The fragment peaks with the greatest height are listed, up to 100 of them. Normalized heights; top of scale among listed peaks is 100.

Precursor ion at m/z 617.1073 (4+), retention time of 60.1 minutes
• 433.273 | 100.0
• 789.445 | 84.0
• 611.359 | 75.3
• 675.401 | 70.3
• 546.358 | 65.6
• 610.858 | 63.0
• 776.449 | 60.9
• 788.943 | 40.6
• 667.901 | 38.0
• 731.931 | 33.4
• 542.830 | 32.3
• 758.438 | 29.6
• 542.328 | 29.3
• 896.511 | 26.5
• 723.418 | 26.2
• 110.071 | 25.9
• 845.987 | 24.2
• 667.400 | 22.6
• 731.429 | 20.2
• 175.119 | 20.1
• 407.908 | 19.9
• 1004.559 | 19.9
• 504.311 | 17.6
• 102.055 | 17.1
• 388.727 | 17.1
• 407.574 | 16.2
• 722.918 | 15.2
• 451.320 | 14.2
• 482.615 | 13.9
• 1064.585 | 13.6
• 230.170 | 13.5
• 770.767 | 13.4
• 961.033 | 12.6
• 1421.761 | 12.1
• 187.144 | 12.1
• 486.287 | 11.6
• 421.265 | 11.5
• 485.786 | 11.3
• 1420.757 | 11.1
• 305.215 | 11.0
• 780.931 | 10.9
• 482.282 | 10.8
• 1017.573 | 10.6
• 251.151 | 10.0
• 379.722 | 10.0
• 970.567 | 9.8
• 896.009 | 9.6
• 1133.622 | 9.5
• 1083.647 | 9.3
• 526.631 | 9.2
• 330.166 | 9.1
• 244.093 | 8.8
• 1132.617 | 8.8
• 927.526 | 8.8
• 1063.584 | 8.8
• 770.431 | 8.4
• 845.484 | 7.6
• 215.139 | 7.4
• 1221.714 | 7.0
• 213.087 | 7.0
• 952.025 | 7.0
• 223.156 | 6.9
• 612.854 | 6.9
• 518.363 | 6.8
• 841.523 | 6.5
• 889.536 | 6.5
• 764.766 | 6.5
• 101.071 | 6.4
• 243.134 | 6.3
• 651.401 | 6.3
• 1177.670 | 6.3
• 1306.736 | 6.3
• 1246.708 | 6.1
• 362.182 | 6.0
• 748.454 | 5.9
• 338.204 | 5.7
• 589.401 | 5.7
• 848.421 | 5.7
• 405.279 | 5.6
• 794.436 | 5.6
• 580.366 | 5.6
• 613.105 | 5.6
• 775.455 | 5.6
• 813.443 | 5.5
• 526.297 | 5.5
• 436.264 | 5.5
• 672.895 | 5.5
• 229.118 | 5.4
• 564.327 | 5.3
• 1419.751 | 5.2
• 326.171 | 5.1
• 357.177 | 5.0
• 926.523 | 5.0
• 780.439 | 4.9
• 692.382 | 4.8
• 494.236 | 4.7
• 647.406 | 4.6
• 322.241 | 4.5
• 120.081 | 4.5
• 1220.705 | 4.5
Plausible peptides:
- [TMTpro]-QLETIDQLHLEYAK[TMTpro]R, probability 0.99
Modified residues: a TMTpro tag on the N-terminus and a TMTpro tag on K14
Precursor mass error: +2.7 ppm
Backbone bonds with an ion: 12 of 14
Protein match: Alpha-actinin-4 (Actn4, P57780)
Residues: 523-537
Measured neutral mass: 2464.400 Da
Labelled peaks:
m/z 175.119: y1
m/z 841.523: y4
m/z 421.265: y4(2+)
m/z 970.567: y5
m/z 485.786: y5(2+)
m/z 1083.647: y6
m/z 542.328: y6(2+)
m/z 1220.705: y7
m/z 610.858: y7(2+)
m/z 407.574: y7(3+)
m/z 667.400: y8(2+)
m/z 731.429: y9(2+)
m/z 788.943: y10(2+)
m/z 526.297: y10(3+)
m/z 845.484: y11(2+)
m/z 896.009: y12(2+)
m/z 433.273: b1
m/z 546.358: b2
m/z 675.401: b3
m/z 776.449: b4
m/z 889.536: b5
m/z 1004.559: b6
m/z 1132.617: b7
m/z 722.918: y9-NH3(2+)
m/z 952.025: y13-NH3(2+)
m/z 758.438: b4-H2O
m/z 405.279: a1
m/z 518.363: a2
m/z 647.406: a3
m/z 748.454: a4
m/z 612.854: precursor-NH3(4+)
m/z 187.144: internal TI-CO
m/z 215.139: internal TI
m/z 223.156: internal LH-CO
m/z 229.118: internal ID
m/z 243.134: internal LE
m/z 244.093: internal DQ
m/z 251.151: internal LH
m/z 330.166: internal TID
m/z 357.177: internal IDQ
m/z 494.236: internal DQLH
m/z 101.071: imm(Q)
m/z 102.055: imm(E)
m/z 110.071: imm(H)
m/z 305.215: whole tag
m/z 407.908: y7(3+) isotope
m/z 486.287: y5(2+) isotope
m/z 526.631: y10(3+) isotope
m/z 542.830: y6(2+) isotope
m/z 611.359: y7(2+) isotope
m/z 613.105: precursor-NH3(4+) isotope
m/z 723.418: y9-NH3(2+) isotope
m/z 731.931: y9(2+) isotope
m/z 1133.622: b7 isotope

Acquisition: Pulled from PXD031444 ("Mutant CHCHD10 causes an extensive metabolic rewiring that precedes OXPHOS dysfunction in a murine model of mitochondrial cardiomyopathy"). The material is from Mus musculus. Sample conditions: material: heart. enzyme=trypsin. Instrument = Orbitrap Fusion Lumos; fragmentation = HCD.